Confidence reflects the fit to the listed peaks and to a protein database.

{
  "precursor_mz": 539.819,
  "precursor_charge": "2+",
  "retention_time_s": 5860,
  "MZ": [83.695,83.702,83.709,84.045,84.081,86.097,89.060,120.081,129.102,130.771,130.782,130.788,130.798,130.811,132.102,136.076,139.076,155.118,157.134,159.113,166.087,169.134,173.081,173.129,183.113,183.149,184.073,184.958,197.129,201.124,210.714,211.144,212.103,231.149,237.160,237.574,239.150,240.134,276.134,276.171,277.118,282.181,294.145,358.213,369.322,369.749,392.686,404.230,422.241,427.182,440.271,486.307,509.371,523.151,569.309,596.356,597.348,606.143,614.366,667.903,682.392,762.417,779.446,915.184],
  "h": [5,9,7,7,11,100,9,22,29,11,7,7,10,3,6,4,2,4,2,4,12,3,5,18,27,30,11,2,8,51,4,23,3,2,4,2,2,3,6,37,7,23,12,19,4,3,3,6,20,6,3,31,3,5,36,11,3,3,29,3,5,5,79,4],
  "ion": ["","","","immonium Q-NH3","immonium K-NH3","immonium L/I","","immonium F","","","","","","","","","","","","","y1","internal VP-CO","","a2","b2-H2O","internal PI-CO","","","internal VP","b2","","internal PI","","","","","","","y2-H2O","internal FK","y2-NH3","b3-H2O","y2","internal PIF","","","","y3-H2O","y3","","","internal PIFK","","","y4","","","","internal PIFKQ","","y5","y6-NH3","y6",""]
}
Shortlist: {"ISVPIFKQF": "firm"}
Chemical formula: C54H83N11O12 | Calculated mass: 1077.6223 Da | Share of listed intensity explained: 75% | Protein: Vigilin (HDLBP, Q00341) | Organism: Homo sapiens | Measured neutral mass: 1077.623 Da

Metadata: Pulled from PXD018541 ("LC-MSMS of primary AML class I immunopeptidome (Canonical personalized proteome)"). Sample from Homo sapiens. Sample details: material: leukemic blasts; clinical group: acute myeloid leukemia; extract: MHC class I peptides. Enzyme field: none; sample not digested. The spectra were recorded on Q Exactive HF.